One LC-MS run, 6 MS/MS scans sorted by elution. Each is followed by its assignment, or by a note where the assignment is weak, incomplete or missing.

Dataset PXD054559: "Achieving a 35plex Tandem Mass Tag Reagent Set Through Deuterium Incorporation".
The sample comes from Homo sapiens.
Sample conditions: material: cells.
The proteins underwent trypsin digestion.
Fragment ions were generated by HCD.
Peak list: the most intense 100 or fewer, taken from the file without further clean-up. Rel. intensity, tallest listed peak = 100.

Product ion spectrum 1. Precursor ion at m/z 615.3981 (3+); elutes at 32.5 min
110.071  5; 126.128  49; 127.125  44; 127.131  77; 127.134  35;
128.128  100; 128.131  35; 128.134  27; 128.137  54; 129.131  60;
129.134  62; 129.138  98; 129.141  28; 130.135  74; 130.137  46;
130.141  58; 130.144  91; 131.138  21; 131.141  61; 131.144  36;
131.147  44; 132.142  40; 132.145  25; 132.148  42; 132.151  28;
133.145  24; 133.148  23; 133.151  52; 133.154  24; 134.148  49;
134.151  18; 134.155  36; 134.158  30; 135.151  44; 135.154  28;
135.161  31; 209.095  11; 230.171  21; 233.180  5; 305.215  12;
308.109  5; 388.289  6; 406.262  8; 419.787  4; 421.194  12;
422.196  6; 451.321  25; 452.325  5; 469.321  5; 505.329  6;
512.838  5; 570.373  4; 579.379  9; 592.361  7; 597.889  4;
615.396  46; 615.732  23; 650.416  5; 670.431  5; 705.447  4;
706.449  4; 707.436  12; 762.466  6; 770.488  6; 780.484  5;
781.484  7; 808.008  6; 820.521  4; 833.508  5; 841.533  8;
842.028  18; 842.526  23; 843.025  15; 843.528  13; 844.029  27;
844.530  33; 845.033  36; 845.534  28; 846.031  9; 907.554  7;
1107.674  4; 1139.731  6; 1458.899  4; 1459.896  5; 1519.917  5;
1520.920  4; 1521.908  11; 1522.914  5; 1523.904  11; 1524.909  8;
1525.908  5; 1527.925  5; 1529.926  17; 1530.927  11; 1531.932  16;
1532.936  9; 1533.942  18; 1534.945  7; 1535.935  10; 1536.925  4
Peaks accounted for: none made
ID: unknown

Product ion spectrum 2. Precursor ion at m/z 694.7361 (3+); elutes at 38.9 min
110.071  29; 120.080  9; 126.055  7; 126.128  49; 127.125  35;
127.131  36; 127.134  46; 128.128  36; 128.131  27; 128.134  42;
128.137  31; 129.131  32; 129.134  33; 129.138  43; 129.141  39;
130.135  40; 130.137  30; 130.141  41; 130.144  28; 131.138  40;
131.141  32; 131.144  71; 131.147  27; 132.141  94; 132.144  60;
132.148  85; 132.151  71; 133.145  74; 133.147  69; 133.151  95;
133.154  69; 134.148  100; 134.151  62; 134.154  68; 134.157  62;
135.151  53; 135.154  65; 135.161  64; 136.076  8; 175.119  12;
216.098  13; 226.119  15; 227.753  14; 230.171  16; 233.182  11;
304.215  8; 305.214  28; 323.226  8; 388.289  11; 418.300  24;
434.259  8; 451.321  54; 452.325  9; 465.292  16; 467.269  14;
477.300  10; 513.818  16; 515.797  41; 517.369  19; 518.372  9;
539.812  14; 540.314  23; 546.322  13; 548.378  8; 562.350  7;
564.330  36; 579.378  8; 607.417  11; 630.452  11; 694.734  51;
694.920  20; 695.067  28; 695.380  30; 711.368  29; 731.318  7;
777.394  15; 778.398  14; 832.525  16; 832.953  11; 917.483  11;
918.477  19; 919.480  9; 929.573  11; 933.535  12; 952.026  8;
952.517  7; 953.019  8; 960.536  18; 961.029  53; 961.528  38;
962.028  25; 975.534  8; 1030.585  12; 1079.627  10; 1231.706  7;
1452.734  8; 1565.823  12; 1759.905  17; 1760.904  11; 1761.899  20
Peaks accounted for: none made
ID: no reliable match

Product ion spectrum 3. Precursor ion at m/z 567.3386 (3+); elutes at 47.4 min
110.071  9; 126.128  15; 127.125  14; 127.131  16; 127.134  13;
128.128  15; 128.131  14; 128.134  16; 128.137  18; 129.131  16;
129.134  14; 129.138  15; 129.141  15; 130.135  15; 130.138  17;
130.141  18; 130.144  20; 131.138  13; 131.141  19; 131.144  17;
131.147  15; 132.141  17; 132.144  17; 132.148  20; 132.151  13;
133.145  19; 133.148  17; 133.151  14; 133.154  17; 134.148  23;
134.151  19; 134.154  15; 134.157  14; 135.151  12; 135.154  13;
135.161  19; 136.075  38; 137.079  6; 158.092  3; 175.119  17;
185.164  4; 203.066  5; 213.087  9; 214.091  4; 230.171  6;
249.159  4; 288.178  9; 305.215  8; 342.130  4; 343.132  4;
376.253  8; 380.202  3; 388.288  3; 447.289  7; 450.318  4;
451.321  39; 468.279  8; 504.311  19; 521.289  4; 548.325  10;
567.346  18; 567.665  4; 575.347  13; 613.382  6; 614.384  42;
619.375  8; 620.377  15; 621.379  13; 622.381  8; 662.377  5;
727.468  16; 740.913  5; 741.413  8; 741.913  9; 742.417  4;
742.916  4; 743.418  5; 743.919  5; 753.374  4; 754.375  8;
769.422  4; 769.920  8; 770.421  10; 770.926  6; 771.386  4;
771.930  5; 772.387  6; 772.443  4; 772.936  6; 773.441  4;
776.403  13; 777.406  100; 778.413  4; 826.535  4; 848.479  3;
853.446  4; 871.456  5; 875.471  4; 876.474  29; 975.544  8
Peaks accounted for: none made
ID: no confident match
Several fragments fit a peptide of similar m/z: (+304.21)-AAGASDVVLYK(+304.21) (3+), giving b2 = 447.29, y1 = 451.32, b3 = 504.31, b4 = 575.35, y2 = 614.38, b5 = 662.38, y3 = 727.47, b6 = 777.41, y4 = 826.54, b7 = 876.47, b8 = 975.54

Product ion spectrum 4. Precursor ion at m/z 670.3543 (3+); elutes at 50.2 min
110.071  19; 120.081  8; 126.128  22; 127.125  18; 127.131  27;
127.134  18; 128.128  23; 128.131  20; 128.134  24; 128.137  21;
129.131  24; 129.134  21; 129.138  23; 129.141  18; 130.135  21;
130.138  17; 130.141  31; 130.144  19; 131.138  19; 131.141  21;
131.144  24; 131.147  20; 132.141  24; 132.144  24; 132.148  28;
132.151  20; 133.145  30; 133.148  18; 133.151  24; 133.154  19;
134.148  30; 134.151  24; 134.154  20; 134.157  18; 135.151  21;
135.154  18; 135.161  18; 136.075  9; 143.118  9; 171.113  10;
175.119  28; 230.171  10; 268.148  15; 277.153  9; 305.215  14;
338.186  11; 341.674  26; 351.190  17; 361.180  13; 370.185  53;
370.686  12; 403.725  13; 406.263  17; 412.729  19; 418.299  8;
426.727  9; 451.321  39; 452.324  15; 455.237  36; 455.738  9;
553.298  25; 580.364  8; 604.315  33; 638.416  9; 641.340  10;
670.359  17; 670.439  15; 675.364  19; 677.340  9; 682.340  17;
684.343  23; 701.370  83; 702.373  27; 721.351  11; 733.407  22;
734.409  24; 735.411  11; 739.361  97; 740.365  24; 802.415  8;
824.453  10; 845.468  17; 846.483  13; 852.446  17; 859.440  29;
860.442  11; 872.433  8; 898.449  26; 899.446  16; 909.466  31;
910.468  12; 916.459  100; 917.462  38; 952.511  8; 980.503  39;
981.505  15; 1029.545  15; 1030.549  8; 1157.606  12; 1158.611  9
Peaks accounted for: none made
ID: unidentified

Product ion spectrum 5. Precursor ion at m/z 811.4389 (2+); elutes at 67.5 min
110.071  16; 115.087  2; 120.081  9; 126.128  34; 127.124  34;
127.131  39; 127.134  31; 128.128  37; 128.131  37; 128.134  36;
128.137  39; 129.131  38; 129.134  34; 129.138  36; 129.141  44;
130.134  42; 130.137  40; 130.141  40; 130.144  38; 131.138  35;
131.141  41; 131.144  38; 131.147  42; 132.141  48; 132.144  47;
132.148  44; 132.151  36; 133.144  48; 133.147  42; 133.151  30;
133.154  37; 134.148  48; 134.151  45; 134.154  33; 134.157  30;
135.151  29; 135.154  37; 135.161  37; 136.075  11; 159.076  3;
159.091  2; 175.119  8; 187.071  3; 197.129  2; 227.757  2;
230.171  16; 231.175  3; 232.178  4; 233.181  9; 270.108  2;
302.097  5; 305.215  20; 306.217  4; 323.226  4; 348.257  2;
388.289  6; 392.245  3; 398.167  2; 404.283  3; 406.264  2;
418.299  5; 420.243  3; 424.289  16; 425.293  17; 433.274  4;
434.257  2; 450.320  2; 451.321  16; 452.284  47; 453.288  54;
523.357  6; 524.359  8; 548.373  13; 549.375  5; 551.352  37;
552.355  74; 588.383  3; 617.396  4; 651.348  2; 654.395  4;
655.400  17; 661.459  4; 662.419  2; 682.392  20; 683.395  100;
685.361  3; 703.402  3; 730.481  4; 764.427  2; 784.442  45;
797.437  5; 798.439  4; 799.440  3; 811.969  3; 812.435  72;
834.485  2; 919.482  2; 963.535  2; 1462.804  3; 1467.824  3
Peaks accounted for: none made
ID: no confident match

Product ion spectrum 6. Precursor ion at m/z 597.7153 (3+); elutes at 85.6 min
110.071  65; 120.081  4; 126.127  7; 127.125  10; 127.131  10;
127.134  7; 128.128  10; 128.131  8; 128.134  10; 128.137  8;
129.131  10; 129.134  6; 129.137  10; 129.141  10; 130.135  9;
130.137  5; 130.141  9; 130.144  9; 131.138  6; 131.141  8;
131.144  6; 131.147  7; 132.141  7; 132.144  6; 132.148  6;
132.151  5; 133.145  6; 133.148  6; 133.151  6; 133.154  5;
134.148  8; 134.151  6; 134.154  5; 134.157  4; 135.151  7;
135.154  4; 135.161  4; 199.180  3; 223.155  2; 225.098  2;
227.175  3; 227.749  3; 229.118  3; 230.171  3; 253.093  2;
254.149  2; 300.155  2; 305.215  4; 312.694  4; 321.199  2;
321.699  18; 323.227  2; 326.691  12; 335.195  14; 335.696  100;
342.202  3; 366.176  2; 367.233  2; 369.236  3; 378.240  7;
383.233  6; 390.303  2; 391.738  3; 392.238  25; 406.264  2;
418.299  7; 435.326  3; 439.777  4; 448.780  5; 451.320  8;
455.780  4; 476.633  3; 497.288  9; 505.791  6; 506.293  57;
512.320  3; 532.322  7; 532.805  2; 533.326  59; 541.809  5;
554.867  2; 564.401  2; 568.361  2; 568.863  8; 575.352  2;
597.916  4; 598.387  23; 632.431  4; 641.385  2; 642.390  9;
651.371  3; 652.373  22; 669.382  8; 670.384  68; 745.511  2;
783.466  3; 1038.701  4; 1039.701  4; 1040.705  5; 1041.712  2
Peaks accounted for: none made
ID: no peptide assigned